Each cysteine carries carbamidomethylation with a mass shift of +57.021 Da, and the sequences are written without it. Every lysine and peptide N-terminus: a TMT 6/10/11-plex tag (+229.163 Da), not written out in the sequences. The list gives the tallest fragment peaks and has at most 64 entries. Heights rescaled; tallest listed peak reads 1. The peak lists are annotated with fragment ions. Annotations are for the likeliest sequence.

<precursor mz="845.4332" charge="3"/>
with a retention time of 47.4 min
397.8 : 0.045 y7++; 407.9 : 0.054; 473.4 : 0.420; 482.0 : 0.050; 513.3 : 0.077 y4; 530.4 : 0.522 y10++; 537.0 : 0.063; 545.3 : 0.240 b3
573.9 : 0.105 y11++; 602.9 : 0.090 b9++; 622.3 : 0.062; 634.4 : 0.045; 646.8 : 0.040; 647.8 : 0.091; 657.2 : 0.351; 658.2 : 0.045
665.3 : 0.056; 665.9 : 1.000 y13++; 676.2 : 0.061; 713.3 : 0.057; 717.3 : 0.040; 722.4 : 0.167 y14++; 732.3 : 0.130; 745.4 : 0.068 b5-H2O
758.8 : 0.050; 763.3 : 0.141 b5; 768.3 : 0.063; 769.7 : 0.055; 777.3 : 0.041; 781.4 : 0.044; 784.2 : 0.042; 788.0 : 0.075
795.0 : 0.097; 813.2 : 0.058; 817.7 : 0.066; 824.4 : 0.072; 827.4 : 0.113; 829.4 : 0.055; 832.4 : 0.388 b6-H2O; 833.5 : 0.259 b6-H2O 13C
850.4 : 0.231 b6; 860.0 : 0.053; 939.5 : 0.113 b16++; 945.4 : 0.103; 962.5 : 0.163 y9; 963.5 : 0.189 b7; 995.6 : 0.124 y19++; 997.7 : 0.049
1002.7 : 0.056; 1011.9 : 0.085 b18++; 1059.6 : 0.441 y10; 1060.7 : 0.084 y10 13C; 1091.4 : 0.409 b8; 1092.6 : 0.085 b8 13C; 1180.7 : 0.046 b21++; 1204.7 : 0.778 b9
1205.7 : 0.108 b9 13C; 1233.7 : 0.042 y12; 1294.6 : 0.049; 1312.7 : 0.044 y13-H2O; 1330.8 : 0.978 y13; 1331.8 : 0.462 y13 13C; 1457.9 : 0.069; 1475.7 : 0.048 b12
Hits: {"EADMSSIQIPSSPPAHGSPQLR": "very strong"}
PTMs: only the fixed ones
Calculated monoisotopic mass: 2533.2798 Da
Error: -0.8 ppm
Intensity explained: 73%
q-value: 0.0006
Species: Mus musculus
Observed mass: 2533.278 Da
Stretches of unproven order: E1-D3, M4-S5, P14-A15, G17-S18, P19-L21

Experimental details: The study covers Homo sapiens and Mus musculus. Enzymatic digestion was performed using trypsin. Precursors were fragmented using CID. Expect fragment mass errors of up to 0.5 m/z.